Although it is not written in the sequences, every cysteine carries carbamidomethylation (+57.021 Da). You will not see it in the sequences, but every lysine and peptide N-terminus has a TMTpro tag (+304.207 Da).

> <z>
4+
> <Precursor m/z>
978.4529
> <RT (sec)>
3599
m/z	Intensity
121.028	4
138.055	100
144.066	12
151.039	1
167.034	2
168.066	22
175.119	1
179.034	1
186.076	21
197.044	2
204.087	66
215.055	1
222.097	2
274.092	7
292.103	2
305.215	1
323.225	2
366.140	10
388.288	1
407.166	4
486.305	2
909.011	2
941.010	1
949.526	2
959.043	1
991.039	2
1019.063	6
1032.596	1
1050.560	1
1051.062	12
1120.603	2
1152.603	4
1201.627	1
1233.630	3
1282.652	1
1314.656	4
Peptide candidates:
- M[+15.9949]IENGSLSFLPTLR, glycosylated (about 2013 Da of glycan, composition uncertain), 90%
Observed mass: 3909.782 Da
Peak labels:
* 138.055 = HexNAc fragment oxonium
* 144.066 = HexNAc fragment oxonium
* 168.066 = HexNAc-2H2O oxonium
* 175.119 = y1
* 186.076 = HexNAc-H2O oxonium
* 204.087 = HexNAc oxonium
* 305.215 = tag ion
* 366.140 = HexHexNAc oxonium
* 486.305 = y4
* 949.526 = Y0(2+)
* 1051.062 = Y1(2+)
* 1152.603 = b8
* 1233.630 = Y3(2+)
* 1282.652 = b9-17
* 1314.656 = Y4(2+)

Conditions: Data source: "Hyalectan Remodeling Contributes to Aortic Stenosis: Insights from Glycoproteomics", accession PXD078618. Sample source (organism): Homo sapiens. Recorded for this sample: material: aortic valve leaflet; extract: guanidine HCl extract, glycopeptide enriched (HILIC-Z); multiplexed groups: control valve, noncalcified and calcified regions of diseased valve, pooled reference. The digestion used trypsin. Fragmentation was carried out by HCD, with Orbitrap Ascend as the instrument.